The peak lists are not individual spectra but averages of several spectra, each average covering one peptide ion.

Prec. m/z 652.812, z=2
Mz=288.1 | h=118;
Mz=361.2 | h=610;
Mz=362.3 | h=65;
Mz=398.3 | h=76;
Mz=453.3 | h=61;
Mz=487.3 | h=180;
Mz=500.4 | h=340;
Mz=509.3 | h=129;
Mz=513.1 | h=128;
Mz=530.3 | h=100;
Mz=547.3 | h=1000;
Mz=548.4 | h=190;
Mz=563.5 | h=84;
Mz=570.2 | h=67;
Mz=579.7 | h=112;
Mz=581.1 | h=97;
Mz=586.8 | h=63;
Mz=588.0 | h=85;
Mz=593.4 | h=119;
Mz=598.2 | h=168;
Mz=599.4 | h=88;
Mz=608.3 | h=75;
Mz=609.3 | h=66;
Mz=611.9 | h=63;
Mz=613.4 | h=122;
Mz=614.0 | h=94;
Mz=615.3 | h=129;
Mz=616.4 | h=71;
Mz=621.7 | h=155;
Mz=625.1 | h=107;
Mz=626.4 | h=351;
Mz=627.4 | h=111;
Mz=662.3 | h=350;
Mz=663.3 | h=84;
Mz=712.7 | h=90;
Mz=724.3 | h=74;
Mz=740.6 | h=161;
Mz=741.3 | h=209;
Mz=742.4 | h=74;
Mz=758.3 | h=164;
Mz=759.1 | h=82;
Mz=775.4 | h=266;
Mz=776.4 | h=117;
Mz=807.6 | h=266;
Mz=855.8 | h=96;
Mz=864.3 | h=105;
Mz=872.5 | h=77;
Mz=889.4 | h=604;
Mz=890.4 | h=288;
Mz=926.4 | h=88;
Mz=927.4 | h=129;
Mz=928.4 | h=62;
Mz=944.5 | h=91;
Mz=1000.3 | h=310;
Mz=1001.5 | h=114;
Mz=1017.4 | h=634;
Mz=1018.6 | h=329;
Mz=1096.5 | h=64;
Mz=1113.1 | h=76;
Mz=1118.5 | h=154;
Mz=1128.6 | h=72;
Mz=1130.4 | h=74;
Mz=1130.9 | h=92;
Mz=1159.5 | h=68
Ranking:
  WTQNLDWWR - 0.99
Elemental formula: C62H81N17O15
Backbone bonds with an ion: 8 of 8
Organism: Schizosaccharomyces pombe
Order not shown by the fragments: none
Peak assignments: {"288.1": "b2+", "361.2": "y2+", "362.3": "y2+ isotope", "398.3": "b3-H2O+", "500.4": "y7-H2O++", "509.3": "y7++", "513.1": "b4-NH3+", "530.3": "b4+", "547.3": "y3+", "548.4": "y3+ isotope", "615.3": "a5+", "662.3": "y4+", "663.3": "y4+ isotope", "741.3": "b6-NH3+", "742.4": "b6-NH3+ isotope", "758.3": "b6+", "775.4": "y5+", "776.4": "y5+ isotope", "872.5": "y6-NH3+", "889.4": "y6+", "890.4": "y6+ isotope", "926.4": "b7-H2O+", "927.4": "b7-NH3+", "928.4": "b7-NH3+ isotope", "944.5": "b7+", "1017.4": "y7+", "1018.6": "y7+ isotope", "1118.5": "y8+", "1130.4": "b8+"}

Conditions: Biological source: Schizosaccharomyces pombe. Fragmentation technique: CID. Fragment m/z values are accurate only to about 0.5.